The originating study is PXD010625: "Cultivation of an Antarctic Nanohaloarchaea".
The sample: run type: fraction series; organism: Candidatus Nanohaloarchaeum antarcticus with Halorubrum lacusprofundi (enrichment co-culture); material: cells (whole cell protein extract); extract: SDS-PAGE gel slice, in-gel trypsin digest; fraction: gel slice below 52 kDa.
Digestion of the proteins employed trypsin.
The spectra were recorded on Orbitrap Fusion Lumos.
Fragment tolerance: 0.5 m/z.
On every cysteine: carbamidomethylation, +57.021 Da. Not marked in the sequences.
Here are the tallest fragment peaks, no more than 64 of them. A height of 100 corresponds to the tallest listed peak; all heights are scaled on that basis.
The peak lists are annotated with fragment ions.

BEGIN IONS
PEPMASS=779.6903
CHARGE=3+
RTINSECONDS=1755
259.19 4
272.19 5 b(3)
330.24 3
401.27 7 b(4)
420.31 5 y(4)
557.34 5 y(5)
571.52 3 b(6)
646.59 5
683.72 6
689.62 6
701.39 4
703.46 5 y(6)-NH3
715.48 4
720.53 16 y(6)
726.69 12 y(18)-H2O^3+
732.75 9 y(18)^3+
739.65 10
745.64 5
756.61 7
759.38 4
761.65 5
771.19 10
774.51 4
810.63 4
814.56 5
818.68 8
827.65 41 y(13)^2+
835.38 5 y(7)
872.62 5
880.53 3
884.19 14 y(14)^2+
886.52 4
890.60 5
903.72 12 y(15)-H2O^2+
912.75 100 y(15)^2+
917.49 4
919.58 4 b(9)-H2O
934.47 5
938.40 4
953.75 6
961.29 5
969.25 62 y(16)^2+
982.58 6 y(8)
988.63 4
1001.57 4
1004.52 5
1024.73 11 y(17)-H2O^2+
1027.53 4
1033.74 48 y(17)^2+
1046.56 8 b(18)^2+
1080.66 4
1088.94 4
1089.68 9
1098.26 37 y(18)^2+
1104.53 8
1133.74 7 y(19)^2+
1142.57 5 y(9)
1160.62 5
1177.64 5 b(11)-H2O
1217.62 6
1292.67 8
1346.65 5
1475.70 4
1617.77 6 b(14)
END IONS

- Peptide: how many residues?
  Peptide length = 20 residues.

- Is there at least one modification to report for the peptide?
  Modifications to report: none.

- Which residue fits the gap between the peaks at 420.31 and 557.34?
  It works out to 137.03, which fits histidine (H) (residue mass 137.06).

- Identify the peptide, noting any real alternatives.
  AAEELGLPREECFDYHSSAR
Estimated confidence: 99%